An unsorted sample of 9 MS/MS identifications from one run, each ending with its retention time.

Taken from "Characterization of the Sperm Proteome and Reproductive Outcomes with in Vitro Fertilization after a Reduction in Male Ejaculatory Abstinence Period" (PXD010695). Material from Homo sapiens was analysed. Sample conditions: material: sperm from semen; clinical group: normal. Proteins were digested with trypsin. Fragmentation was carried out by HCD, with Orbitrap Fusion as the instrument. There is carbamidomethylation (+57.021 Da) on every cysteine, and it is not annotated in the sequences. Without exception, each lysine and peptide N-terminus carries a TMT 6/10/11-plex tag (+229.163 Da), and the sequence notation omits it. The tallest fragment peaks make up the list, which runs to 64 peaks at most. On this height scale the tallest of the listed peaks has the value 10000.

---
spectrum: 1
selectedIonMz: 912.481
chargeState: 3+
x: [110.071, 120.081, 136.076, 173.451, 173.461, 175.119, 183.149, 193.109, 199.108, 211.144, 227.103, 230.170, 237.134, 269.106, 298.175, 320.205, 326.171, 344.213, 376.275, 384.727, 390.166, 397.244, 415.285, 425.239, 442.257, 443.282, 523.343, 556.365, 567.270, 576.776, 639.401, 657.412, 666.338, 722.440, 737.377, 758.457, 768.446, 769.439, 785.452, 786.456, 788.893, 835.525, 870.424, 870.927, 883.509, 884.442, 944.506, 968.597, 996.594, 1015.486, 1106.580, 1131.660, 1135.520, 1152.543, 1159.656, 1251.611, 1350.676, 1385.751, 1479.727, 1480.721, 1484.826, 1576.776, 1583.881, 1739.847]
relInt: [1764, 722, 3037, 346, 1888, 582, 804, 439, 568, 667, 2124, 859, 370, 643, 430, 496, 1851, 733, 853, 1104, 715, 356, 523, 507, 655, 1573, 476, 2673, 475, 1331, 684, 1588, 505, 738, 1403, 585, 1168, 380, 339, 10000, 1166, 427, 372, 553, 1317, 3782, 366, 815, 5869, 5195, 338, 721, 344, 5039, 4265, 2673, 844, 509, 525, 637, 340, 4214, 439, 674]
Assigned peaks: 110.071 [Imm-H], 120.081 [Imm-F], 136.076 [Imm-Y], 175.119 [y1], 183.149 [internal PI-CO], 199.108 [internal EP-CO], 211.144 [internal PI], 227.103 [internal EP], 230.170 [whole tag], 237.134 [internal VH], 269.106 [internal HM], 326.171 [internal PEV], 344.213 [b1], 390.166 [internal YPE], 415.285 [a2], 425.239 [internal PEVV], 443.282 [b2], 556.365 [b3], 567.270 [y4], 576.776 [y9(2+)], 639.401 [b4-H2O], 657.412 [b4], 666.338 [y5], 737.377 [y6], 758.457 [a5], 768.446 [b5-H2O], 786.456 [b5], 788.893 [y13(2+)], 870.424 [y14(2+)], 870.927 [y14(2+)+i], 883.509 [b6], 884.442 [y7], 968.597 [a7], 996.594 [b7], 1015.486 [y8], 1131.660 [a8], 1135.520 [y9-NH3], 1152.543 [y9], 1159.656 [b8], 1251.611 [y10], 1350.676 [y11], 1385.751 [b10], 1479.727 [y12], 1480.721 [y12+i], 1484.826 [b11], 1576.776 [y13], 1583.881 [b12], 1739.847 [y14]
Assignment: NVITEPIYPEVVHMFAVNMFR
ID confidence: 99%
Eluted at 36.5 min

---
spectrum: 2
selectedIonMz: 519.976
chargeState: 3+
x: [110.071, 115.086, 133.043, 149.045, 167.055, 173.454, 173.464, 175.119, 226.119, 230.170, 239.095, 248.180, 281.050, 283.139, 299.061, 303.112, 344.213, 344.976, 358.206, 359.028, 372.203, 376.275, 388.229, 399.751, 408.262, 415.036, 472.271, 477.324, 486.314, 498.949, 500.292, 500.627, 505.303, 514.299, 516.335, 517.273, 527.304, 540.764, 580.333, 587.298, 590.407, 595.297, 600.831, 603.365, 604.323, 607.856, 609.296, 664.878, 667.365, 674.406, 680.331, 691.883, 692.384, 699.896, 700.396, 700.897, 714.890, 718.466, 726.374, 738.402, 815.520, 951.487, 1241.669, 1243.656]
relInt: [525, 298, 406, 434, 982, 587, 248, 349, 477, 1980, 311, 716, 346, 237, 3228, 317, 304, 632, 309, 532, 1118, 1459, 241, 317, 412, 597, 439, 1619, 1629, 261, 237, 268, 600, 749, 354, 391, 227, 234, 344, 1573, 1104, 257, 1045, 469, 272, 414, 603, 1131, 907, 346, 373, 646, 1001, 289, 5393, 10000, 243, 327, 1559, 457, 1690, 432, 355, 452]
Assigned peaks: 230.170 [whole tag], 344.213 [b1], 372.203 [b4(2+)], 376.275 [y1], 399.751 [y5-NH3(2+)], 408.262 [y5(2+)], 472.271 [b2], 477.324 [y2], 486.314 [y6(2+)], 514.299 [prec-NH3(3+)], 587.298 [b3], 590.407 [y3], 607.856 [y8(2+)], 718.466 [y4], 726.374 [b4-NH3], 815.520 [y5], 951.487 [b6-NH3]
Assignment: NQDRPQLTK
ID confidence: 99%
Eluted at 13.6 min

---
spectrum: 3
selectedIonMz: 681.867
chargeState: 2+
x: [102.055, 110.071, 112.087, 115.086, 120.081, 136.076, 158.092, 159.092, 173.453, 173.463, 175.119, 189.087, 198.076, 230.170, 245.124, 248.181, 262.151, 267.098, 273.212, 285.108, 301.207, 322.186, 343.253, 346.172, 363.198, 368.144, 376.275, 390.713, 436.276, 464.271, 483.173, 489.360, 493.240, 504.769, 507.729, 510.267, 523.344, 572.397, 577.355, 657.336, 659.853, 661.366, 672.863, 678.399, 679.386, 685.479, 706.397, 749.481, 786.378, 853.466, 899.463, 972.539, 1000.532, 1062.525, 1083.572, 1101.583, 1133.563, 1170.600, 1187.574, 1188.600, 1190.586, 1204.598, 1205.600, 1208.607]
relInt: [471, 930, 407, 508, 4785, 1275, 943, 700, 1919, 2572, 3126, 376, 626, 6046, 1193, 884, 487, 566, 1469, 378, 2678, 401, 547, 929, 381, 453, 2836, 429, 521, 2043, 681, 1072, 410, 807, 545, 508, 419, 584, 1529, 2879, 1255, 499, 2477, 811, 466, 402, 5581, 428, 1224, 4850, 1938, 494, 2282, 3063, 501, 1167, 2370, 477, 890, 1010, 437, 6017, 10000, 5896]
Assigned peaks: 102.055 [Imm-E], 112.087 [Imm-R-NH3], 120.081 [Imm-F], 136.076 [Imm-Y], 158.092 [y1-NH3], 175.119 [y1], 189.087 [internal TS], 230.170 [whole tag], 245.124 [y2-NH3], 262.151 [y2], 273.212 [a1], 301.207 [b1], 346.172 [y3-NH3], 363.198 [y3], 436.276 [a2], 464.271 [b2], 493.240 [y4-NH3], 510.267 [y4], 577.355 [b3], 657.336 [y5], 672.863 [prec-H2O(2+)], 678.399 [a4], 706.397 [b4], 786.378 [y6], 853.466 [b5], 899.463 [y7], 972.539 [a6], 1000.532 [b6], 1062.525 [y8], 1083.572 [b7-H2O], 1101.583 [b7], 1170.600 [b8-H2O]
Assignment: AYLEFFTSR
ID confidence: 99%
Eluted at 32.6 min

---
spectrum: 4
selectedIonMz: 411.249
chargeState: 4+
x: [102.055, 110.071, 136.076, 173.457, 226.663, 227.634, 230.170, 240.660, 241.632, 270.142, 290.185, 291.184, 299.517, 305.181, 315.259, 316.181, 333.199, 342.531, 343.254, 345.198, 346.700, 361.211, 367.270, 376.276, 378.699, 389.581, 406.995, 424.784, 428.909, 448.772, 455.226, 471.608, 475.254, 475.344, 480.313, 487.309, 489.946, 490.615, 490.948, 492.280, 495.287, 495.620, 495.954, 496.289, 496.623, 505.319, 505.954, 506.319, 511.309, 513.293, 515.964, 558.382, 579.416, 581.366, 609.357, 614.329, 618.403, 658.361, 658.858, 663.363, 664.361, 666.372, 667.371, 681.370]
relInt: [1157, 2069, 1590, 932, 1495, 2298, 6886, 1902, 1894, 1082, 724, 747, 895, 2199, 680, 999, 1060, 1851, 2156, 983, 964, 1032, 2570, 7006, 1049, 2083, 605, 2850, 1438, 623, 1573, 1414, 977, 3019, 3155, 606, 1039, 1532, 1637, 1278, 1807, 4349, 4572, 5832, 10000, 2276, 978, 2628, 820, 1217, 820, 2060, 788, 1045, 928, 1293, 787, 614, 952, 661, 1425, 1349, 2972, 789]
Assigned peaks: 136.076 [Imm-Y], 230.170 [whole tag], 316.181 [b3(2+)], 361.211 [b1], 367.270 [y2(2+)], 376.276 [y1], 406.995 [prec-NH3(4+)], 424.784 [y3(2+)], 455.226 [b5(2+)], 475.254 [b2], 506.319 [y4(2+)], 614.329 [b3-NH3]
Assignment: MNRYDKK
ID confidence: 99%
Eluted at 12.9 min

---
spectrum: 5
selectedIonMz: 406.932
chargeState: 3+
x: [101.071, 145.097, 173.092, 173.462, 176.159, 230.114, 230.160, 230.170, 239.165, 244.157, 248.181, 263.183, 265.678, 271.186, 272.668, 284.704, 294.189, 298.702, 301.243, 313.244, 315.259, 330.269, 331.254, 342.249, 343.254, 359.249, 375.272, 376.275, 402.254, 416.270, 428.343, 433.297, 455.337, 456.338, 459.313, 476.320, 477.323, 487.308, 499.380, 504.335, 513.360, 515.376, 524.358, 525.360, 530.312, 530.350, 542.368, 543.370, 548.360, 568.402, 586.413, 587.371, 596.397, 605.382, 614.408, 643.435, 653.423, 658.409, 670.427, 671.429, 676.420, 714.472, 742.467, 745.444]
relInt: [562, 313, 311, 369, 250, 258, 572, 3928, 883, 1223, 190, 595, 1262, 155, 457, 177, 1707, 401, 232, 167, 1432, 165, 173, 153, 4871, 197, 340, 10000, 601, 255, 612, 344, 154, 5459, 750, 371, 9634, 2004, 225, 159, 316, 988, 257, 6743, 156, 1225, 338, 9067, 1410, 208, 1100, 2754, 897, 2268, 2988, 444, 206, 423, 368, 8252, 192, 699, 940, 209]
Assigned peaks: 145.097 [internal AT-CO], 173.092 [internal AT], 230.114 [internal GAT], 230.160 [y2-H2O(2+)], 230.170 [whole tag], 239.165 [y2(2+)], 265.678 [y3-H2O(2+)], 294.189 [y4-H2O(2+)], 315.259 [a1], 343.254 [b1], 359.249 [y1-NH3], 376.275 [y1], 428.343 [a2], 456.338 [b2], 459.313 [y2-H2O], 477.323 [y2], 515.376 [a3], 525.360 [b3-H2O], 530.350 [y3-H2O], 543.370 [b3], 548.360 [y3], 586.413 [a4], 587.371 [y4-H2O], 596.397 [b4-H2O], 605.382 [y4], 614.408 [b4], 643.435 [a5], 653.423 [b5-H2O], 658.409 [y5-H2O], 671.429 [b5], 676.420 [y5], 714.472 [a6], 742.467 [b6], 745.444 [y6-H2O]
Assignment: LLSAGATK
ID confidence: 99%
Eluted at 20.9 min

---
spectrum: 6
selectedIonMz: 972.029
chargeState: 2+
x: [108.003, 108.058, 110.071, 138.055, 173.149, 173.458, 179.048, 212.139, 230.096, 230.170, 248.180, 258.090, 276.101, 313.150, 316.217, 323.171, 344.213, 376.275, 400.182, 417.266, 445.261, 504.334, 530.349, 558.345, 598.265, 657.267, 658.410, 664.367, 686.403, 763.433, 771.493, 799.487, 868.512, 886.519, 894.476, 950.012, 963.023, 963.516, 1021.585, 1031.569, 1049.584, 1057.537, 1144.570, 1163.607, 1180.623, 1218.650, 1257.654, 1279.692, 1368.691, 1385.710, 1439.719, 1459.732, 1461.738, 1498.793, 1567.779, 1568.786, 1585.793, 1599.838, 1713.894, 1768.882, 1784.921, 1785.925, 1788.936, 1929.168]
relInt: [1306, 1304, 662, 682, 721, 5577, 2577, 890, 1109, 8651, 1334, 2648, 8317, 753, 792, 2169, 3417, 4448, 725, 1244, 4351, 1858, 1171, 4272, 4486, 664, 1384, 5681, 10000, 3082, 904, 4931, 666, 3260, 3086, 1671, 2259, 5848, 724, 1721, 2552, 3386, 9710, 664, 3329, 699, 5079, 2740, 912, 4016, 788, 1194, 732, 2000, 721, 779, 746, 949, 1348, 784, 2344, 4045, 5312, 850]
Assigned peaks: 230.170 [whole tag], 316.217 [a1], 344.213 [b1], 376.275 [y1], 417.266 [a2], 445.261 [b2], 504.334 [y2], 530.349 [a3], 558.345 [b3], 658.410 [a4], 664.367 [y3], 686.403 [b4], 763.433 [y4], 771.493 [a5], 799.487 [b5], 868.512 [b6-H2O], 886.519 [b6], 894.476 [y5], 963.023 [prec-H2O(2+)], 963.516 [prec-NH3(2+)], 1021.585 [a7], 1031.569 [b7-H2O], 1049.584 [b7], 1057.537 [y6], 1144.570 [y7], 1163.607 [b8-NH3], 1180.623 [b8], 1257.654 [y8], 1279.692 [b9], 1368.691 [y9-NH3], 1385.710 [y9], 1439.719 [b10], 1498.793 [y10], 1567.779 [b11], 1568.786 [b11+i], 1599.838 [y11]
Assignment: NTLQISYMVCQK
ID confidence: 99%
Eluted at 27.2 min

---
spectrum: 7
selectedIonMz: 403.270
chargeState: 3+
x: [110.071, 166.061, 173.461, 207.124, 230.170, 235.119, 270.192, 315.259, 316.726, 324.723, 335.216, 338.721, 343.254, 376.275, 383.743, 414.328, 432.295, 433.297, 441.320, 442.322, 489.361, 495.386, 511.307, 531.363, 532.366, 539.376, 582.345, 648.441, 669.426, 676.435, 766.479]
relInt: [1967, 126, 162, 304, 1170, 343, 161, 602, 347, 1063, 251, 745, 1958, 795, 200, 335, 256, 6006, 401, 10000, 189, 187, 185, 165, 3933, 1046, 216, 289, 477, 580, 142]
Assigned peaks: 110.071 [Imm-H], 207.124 [internal PH-CO], 230.170 [whole tag], 235.119 [internal PH], 315.259 [a1], 335.216 [y4(2+)], 338.721 [b4(2+)], 343.254 [b1], 376.275 [y1], 383.743 [y5(2+)], 414.328 [a2], 433.297 [y2], 442.322 [b2], 532.366 [y3], 539.376 [b3], 648.441 [a4], 669.426 [y4], 676.435 [b4], 766.479 [y5]
Assignment: IVPHVGK
ID confidence: 99%
Eluted at 17.9 min

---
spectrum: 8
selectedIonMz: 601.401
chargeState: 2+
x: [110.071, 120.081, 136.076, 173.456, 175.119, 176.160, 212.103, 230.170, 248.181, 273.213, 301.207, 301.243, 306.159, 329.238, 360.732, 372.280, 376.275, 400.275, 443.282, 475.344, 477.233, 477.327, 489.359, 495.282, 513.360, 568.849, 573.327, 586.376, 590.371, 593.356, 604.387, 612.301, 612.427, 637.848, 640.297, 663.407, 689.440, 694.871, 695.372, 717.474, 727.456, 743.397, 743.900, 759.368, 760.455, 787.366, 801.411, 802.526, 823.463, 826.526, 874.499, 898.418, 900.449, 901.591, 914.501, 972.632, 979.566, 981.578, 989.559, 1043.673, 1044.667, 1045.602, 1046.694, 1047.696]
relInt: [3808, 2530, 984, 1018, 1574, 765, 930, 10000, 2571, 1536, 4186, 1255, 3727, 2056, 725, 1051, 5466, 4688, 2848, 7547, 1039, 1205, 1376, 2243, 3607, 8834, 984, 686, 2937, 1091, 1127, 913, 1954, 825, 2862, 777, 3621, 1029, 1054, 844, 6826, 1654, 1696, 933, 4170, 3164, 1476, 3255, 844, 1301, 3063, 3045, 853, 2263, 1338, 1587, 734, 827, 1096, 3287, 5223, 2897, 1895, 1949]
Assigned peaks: 230.170 [whole tag], 273.213 [a1], 301.207 [b1], 372.280 [a2], 376.275 [y1], 400.275 [b2], 475.344 [y2], 513.360 [b3], 590.371 [y3], 612.427 [b4], 689.440 [y4], 727.456 [b5], 802.526 [y5], 826.526 [b6], 901.591 [y6]
Assignment: AVIVDVK
ID confidence: 99%
Eluted at 22.7 min

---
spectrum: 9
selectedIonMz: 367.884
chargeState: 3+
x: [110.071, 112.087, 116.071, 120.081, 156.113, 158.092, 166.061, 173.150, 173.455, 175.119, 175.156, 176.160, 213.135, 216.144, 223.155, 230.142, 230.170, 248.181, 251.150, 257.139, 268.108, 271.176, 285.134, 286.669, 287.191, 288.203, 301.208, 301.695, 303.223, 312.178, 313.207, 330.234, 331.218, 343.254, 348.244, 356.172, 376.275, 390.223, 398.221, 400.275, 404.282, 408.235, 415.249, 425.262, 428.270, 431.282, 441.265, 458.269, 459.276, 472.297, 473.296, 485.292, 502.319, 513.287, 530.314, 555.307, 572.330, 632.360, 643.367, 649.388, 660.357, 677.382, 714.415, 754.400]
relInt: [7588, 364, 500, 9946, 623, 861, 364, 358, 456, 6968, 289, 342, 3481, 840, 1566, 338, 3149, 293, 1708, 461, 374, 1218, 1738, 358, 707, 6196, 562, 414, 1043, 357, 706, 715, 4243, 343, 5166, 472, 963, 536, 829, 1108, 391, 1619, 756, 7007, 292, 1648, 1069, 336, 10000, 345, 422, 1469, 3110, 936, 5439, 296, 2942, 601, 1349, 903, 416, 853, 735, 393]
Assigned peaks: 110.071 [Imm-H], 112.087 [Imm-R-NH3], 120.081 [Imm-F], 158.092 [y1-NH3], 175.119 [y1], 213.135 [y3(2+)], 223.155 [internal HL-CO], 230.170 [whole tag], 251.150 [internal HL], 257.139 [internal FH-CO], 271.176 [y2-NH3], 285.134 [internal FH], 286.669 [y4(2+)], 288.203 [y2], 303.223 [a1], 331.218 [b1], 356.172 [internal AFH], 398.221 [internal FHL], 408.235 [y3-NH3], 425.262 [y3], 431.282 [a2], 441.265 [b2-H2O], 459.276 [b2], 502.319 [a3], 513.287 [b3-NH3], 530.314 [b3], 555.307 [y4-NH3], 572.330 [y4], 643.367 [y5], 649.388 [a4], 660.357 [b4-NH3], 677.382 [b4], 754.400 [y6-NH3]
Assignment: TQAFHLR
ID confidence: 99%
Eluted at 16.5 min